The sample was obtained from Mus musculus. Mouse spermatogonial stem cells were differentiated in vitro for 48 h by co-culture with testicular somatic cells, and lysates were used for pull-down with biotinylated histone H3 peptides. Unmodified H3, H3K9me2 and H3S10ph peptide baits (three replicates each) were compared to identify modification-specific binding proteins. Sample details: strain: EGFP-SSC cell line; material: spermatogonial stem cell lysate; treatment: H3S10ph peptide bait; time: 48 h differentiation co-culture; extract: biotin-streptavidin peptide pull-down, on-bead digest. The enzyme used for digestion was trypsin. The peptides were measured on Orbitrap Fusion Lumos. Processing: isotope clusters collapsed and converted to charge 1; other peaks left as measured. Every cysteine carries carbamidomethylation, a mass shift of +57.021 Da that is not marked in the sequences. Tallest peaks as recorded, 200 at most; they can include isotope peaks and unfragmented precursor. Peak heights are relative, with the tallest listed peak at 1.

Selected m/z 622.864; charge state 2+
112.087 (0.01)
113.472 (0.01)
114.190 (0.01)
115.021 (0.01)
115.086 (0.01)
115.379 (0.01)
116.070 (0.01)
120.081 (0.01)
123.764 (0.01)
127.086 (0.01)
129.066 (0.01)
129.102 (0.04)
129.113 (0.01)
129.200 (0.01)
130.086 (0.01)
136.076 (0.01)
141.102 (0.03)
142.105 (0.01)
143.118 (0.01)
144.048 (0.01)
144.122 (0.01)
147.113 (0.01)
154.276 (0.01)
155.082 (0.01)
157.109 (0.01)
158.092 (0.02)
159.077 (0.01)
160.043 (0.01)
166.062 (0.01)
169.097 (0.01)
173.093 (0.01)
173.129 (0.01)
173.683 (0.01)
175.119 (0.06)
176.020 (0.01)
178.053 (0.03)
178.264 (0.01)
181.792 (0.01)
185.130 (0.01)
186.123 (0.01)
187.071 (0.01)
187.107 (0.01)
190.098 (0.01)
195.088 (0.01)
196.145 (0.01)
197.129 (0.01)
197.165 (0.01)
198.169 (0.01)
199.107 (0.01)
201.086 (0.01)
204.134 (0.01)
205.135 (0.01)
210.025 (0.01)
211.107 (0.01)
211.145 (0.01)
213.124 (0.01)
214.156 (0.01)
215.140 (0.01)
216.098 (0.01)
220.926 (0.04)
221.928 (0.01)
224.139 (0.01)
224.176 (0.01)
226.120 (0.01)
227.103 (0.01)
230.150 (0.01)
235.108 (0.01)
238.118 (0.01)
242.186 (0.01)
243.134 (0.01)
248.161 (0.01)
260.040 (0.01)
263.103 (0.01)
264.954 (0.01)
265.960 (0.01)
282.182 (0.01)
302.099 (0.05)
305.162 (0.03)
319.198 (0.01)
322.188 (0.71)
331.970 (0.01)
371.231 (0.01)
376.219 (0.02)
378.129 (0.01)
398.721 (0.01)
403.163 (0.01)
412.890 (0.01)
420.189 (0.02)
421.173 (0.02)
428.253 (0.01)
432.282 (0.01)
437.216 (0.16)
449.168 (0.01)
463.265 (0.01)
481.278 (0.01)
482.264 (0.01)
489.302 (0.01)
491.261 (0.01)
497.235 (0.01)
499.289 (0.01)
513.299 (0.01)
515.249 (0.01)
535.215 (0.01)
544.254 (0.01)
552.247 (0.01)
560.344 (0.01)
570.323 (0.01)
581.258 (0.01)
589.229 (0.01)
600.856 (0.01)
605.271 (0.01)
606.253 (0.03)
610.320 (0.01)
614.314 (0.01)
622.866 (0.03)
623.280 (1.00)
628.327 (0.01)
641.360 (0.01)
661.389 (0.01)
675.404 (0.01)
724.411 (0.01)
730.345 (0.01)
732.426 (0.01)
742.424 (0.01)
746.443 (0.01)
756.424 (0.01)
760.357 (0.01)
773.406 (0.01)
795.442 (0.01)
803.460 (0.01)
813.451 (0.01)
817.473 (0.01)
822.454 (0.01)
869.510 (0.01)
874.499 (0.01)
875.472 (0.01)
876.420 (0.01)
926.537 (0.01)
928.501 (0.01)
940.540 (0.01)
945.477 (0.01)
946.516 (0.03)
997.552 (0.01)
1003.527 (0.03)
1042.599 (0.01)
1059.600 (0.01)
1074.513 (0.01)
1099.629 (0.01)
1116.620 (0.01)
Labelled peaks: no ion series assigned
Top hit: unassigned
Observed mass: 1243.713 Da